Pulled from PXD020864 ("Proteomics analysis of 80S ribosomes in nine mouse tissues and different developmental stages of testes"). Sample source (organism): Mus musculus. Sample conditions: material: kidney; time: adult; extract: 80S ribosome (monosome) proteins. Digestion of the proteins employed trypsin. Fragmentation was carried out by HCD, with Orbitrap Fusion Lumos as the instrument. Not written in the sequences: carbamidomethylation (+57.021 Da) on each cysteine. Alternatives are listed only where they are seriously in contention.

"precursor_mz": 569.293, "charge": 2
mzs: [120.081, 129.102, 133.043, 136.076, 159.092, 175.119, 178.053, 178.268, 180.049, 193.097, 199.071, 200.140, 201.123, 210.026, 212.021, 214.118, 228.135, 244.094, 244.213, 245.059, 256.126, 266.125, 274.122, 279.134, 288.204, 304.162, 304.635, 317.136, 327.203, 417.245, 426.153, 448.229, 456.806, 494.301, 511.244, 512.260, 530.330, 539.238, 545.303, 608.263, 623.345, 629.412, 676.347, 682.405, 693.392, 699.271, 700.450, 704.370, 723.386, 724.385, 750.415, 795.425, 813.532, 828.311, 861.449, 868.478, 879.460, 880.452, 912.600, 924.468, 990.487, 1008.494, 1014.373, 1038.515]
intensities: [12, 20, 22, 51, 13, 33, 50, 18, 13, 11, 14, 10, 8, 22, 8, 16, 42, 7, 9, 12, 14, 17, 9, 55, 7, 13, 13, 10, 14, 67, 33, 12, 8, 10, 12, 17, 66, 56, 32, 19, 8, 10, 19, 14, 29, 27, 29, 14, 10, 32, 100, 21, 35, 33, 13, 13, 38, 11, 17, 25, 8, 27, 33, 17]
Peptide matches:
  VNEATEFLSK [probable, 90%]
PTMs: none
Calculated monoisotopic mass: 1136.5714 Da
Share of listed intensity explained: 12%
Organism: Mus musculus
Neutral mass: 1136.571 Da
Peak assignments:
120.081	immonium F
129.102	y1-H2O
214.118	b2
494.301	y4
511.244	y9-NH3++
623.345	y5
724.385	y6
795.425	y7
924.468	y8
1038.515	y9
Likely interfering peptide: HQCLCEEGYILER/3 at m/z 569.59, with y1 175.119, b2 266.125, y2 304.162, y3 417.245, b3 426.153, y4 530.330, b4 539.238, y5 693.392, b5 699.271, y6 750.415, b6 828.311, y7 879.460, y8 1008.494, b8 1014.373